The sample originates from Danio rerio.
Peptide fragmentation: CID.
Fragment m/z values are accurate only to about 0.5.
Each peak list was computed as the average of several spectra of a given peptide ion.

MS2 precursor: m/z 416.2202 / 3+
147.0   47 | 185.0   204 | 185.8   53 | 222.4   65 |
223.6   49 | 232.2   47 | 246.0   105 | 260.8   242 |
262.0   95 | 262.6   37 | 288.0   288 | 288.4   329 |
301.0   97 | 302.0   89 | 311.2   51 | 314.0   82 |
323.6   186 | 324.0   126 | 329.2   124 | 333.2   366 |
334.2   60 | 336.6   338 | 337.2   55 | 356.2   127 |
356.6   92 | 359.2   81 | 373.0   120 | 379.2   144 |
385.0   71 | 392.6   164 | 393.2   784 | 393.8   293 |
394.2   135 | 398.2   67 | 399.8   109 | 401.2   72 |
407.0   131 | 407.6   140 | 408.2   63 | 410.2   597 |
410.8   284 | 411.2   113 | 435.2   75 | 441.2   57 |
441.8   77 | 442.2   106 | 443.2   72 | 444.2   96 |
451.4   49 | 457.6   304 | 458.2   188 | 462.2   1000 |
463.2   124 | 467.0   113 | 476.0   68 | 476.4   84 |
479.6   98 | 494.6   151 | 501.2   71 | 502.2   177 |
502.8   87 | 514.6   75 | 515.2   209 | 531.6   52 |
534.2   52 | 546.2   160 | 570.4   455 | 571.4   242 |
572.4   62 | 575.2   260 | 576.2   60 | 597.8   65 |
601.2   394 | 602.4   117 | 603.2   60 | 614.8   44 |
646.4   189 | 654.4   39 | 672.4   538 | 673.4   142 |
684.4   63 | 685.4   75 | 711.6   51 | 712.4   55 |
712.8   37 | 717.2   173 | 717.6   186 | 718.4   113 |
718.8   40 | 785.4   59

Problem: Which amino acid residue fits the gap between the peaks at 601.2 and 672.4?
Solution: A residue mass of 71.0, that of alanine (A), matches the observed gap of 71.2.

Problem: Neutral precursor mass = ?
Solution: 1245.639 Da, calculated as (m/z − 1.00728) × 3.

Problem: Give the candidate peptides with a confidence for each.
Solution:
1) LADMAVAIESAR (confidence 0.99)

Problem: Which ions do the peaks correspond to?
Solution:
* 185.0 = b2
* 246.0 = y2
* 288.4 = y5^2+
* 323.6 = y6^2+
* 333.2 = y3
* 336.6 = b7^2+
* 393.2 = b8^2+
* 410.2 = precursor-H2O^3+
* 444.2 = y4-H2O
* 457.6 = b9^2+
* 462.2 = y4
* 463.2 = y4 M+1
* 502.2 = b5
* 575.2 = y5
* 576.2 = y5 M+1
* 601.2 = b6
* 646.4 = y6
* 672.4 = b7
* 673.4 = b7 M+1
* 785.4 = b8

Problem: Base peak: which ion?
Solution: Assignment for m/z 462.2: y4, i.e. the last 4 residues (ESAR), charge 1+.

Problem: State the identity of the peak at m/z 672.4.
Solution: That's b7 at m/z 672.4, in other words the first 7 residues (LADMAVA), charge 1+.